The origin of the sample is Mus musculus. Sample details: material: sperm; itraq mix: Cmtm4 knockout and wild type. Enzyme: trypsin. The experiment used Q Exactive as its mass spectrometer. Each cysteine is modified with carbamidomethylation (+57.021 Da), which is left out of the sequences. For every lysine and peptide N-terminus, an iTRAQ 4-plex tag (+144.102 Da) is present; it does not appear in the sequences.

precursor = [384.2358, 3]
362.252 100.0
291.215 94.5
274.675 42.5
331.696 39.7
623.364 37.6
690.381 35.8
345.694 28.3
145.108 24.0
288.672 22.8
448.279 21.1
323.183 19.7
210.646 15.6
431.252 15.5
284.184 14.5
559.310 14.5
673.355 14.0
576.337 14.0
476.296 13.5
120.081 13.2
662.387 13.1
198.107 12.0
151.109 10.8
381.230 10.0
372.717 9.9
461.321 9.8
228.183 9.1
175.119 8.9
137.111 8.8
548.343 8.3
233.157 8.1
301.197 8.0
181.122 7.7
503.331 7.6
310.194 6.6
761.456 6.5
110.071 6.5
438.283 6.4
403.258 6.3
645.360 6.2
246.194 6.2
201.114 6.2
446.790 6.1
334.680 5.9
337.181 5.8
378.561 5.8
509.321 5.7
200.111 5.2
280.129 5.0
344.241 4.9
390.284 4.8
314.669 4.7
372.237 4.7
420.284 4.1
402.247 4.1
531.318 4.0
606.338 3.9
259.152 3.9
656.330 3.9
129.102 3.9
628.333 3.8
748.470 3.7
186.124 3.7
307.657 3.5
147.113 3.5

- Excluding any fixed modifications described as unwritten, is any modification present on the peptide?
  No.

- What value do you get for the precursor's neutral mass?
  1149.686 Da, calculated as (m/z − 1.00728) × 3.

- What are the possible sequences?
  - RFQNVAK (prob. 0.99)

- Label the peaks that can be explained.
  {"y2": 362.252, "y1": 291.215, "b4": 690.381, "b4++": 345.694, "whole tag": 145.108, "b3++": 288.672, "b2": 448.279, "b2-NH3": 431.252, "b3-NH3": 559.310, "b4-NH3": 673.355, "b3": 576.337, "imm F": 120.081, "a4": 662.387, "b1++": 151.109, "y3": 461.321, "a3": 548.343, "b4-NH3++": 337.181, "precursor-NH3+++": 378.561, "y2-H2O": 344.241, "a2": 420.284}

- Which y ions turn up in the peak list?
  y1, y2 and y3.